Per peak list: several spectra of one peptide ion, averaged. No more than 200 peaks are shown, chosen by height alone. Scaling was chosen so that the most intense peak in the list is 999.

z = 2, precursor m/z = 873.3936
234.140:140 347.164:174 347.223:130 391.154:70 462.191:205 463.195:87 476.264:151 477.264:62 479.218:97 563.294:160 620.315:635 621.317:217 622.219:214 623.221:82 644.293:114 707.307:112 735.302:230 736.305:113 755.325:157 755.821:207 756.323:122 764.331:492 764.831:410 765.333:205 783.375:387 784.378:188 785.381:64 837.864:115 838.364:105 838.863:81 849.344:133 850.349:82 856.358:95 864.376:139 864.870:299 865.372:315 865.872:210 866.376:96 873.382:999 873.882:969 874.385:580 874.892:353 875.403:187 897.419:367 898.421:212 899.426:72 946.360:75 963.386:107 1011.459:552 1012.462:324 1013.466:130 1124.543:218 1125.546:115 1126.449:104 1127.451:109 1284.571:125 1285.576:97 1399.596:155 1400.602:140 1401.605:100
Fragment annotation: y2 234.140 | y3 347.223 | y4 476.264 | y5 563.294 | y6 620.315 | y7 783.375 | y8 897.419 | y9 1011.459 | y10 1124.543 | y11 1284.571 | y12 1399.596 | y13++ 764.331 | y14++ 837.864 | b3 347.164 | b4 462.191 | b5 622.219 | b6 735.302 | b7 849.344 | b8 963.386 | b9 1126.449 | y13-H2O++ 755.325 | y13-NH3++ 755.821 | b8-NH3 946.360 | a6 707.307 | precursor-H2O++ 864.376 | precursor-NH3++ 864.870 | precursor++ 873.382 | internal FQD 391.154 | b4 iso1 463.195 | y4 iso1 477.264 | y6 iso1 621.317 | b5 iso1 623.221 | b6 iso1 736.305 | y13-NH3++ iso1 756.323 | y13++ iso1 764.831 | y13++ iso2 765.333 | y7 iso1 784.378 | y7 iso2 785.381 | y14++ iso1 838.364 | y14++ iso2 838.863 | b7 iso1 850.349 | precursor-NH3++ iso1 865.372 | precursor-NH3++ iso2 865.872 | precursor-NH3++ iso3 866.376 | precursor++ iso1 873.882 | precursor++ iso2 874.385 | precursor++ iso3 874.892 | y8 iso1 898.421 | y8 iso2 899.426 | y9 iso1 1012.462 | y9 iso2 1013.466 | y10 iso1 1125.546 | b9 iso1 1127.451 | y11 iso1 1285.576 | y12 iso1 1400.602 | y12 iso2 1401.605
Possible peptides:
1. AFQDC(+57.02)LNNYGSEISK, confident, 99%
Formula: C74H112N20O27S | Monoisotopic mass: 1744.7726 Da | Bonds covered: 13 of 14 | Order not shown by the fragments: S14-K15

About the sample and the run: Derived from Zea mays. Fragmentation by CID.